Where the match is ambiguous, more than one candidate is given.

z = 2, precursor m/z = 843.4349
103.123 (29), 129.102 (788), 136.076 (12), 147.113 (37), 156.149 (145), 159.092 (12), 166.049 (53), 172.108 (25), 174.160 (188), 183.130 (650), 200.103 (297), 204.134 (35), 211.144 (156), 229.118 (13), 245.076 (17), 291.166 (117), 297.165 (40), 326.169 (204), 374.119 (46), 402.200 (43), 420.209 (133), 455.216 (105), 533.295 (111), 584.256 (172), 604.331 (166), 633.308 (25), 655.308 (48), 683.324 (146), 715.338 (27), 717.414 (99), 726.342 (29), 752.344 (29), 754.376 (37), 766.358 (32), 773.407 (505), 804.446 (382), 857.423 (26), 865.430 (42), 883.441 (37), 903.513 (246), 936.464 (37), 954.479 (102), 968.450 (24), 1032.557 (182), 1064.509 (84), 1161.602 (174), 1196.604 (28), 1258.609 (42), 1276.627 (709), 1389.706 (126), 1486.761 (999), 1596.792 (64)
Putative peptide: AQPIDEEVSLAIESGK - high
Monoisotopic mass: 1684.8519 Da | Explained intensity: 71% | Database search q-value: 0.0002 | Measured neutral mass: 1684.855 Da
Labelled peaks: 129.10 [y1-H2O], 147.11 [y1], 172.11 [a2], 200.10 [b2], 204.13 [y2], 211.14 [internal-PI], 229.12 [internal-ID], 245.08 [internal-DE], 291.17 [y3], 326.17 [internal-PID], 374.12 [internal-DEE], 402.20 [y4-H2O], 420.21 [y4], 455.22 [internal-PIDE], 533.30 [y5], 584.26 [internal-PIDEE], 604.33 [y6], 683.32 [internal-PIDEEV], 717.41 [y7], 804.45 [y8], 903.51 [y9], 1032.56 [y10], 1161.60 [y11], 1258.61 [y12-H2O], 1276.63 [y12], 1389.71 [y13], 1486.76 [y14]

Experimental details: Digestion of the proteins employed trypsin.